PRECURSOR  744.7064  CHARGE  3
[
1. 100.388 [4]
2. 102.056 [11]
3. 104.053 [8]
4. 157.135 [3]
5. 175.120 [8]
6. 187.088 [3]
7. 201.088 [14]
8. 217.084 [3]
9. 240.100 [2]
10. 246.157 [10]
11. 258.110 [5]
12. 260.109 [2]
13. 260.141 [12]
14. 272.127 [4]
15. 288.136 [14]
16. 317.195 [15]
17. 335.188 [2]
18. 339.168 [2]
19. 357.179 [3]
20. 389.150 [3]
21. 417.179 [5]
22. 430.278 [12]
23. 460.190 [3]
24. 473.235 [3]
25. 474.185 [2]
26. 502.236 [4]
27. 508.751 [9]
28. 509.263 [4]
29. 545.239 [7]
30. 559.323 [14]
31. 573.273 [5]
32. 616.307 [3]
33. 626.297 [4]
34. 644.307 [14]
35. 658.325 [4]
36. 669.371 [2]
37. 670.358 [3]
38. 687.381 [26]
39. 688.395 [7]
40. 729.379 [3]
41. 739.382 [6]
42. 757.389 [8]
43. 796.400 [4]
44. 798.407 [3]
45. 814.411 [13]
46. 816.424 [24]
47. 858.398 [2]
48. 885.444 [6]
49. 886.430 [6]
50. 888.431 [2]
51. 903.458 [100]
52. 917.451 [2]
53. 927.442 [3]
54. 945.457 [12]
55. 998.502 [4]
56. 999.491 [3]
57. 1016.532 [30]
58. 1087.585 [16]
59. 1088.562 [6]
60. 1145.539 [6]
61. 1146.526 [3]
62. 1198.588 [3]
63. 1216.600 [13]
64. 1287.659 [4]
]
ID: TWEQVLGMAEAISEQELAAR
How sure: 0.99
PTMs: none
Molecular formula: C96H154N26O33S
Calculated mass: 2231.0892 Da
Precursor error: +3.6 ppm
Matched intensity: 83%
Protein match: Fatty-acyl-CoA synthase (SAMN02745219_01463, A0A1M6FGX7)
Residues: 164-183
Observed mass: 2231.097 Da
Peptide ends: one end was not made by the enzyme
Order not fixed by the main ion series: T1-W2, A9-E10
Explained peaks: E immonium = 102.056, M immonium = 104.053, y1+ = 175.120, internal AE = 201.088, internal SE = 217.084, internal EQ-H2O = 240.100, y2+ = 246.157, internal EQ = 258.110, internal GMA = 260.109, a2+ = 260.141, internal AEA = 272.127, b2+ = 288.136, y3+ = 317.195, y6-H2O++ = 335.188, internal EQV-H2O = 339.168, internal EQV = 357.179, internal GMAE = 389.150, b3+ = 417.179, y4+ = 430.278, internal SEQE = 474.185, b4+ = 545.239, y5+ = 559.323, b5-H2O+ = 626.297, b5+ = 644.307, y6-H2O+ = 669.371, y6-NH3+ = 670.358, y6+ = 687.381, b6-H2O+ = 739.382, b6+ = 757.389, b7-H2O+ = 796.400, y7-H2O+ = 798.407, b7+ = 814.411, y7+ = 816.424, y8-H2O+ = 885.444, y8-NH3+ = 886.430, y8+ = 903.458, b8-H2O+ = 927.442, b8+ = 945.457, y9+ = 1016.532, y10+ = 1087.585, b10+ = 1145.539, y12+ = 1287.659

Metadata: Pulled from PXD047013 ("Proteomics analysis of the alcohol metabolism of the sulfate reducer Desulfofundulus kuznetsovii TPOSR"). Organism of origin: Desulfofundulus sp. TPOSR. Experimental condition: strain: TPOSR (DSM 110707); genome: GCF_011393055.1; material: cells; treatment: methanol (20 mM) as electron donor; time: mid-exponential phase. The proteins underwent trypsin digestion. Fragmentation: HCD; instrument: Orbitrap Exploris 480.